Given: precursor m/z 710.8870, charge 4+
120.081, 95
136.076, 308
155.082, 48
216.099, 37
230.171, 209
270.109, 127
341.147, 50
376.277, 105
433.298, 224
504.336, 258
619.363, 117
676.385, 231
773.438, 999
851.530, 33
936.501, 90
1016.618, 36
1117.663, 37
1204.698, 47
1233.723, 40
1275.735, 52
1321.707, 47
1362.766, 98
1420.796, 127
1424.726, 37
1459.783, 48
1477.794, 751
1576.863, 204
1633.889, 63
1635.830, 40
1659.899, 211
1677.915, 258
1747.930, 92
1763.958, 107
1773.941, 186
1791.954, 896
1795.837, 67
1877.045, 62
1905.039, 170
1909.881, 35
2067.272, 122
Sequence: DEGK[+229.1629]K[+229.1629]TSASDVTNIYPGDAGK[+229.1629] (0.99)
Modifications: a TMT 6/10/11-plex tag on K4, a TMT 6/10/11-plex tag on K5 and a TMT 6/10/11-plex tag on K21 | Molecular formula: C114[13C]12H205N28[15N]3O42 | Theoretical neutral mass: 2839.5172 Da | Matched intensity: 88% | Backbone bonds with an ion: 16 of 20 | From protein: Rab3 GTPase-activating protein catalytic subunit (RAB3GAP1, Q15042) | Protein positions: 531-551 | Protein's organism: Homo sapiens | Observed mass: 2839.519 Da
Peaks accounted for: 773.438: y6, 1791.954: b13, 1477.794: b10, 136.076: imm Y, 504.336: y3, 1677.915: b12, 676.385: y5, 433.298: y2, 1659.899: b12-H2O, 230.171: whole tag, 1576.863: b11, 1773.941: b13-H2O, 1905.039: b14, 270.109: int(PGD), 619.363: y4, 1763.958: a13, 376.277: y1, 1362.766: b9, 936.501: y7, 1877.045: a14, 1275.735: b8, 341.147: int(PGDA), 155.082: int(PG), 1459.783: b10-H2O, 1204.698: b7, 1117.663: b6, 216.099: int(TN), 1016.618: b5

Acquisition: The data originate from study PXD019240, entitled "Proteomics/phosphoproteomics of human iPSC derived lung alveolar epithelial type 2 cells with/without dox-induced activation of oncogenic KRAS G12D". This one is from Homo sapiens. Conditions of this sample: strain: iPSC line with NKX2-1 GFP and SFTPC tdTomato reporters; material: iPSC-derived alveolar epithelial type 2 cells; genotype: doxycycline-inducible KRAS G12D in AAVS1; extract: whole proteome; tmt mix: doxycycline vs vehicle. The protein sample was treated with trypsin for digestion. Acquisition was done on Q Exactive HF-X. These are deconvoluted peaks, so an ion of higher charge, the precursor included, can appear at its 1+ m/z.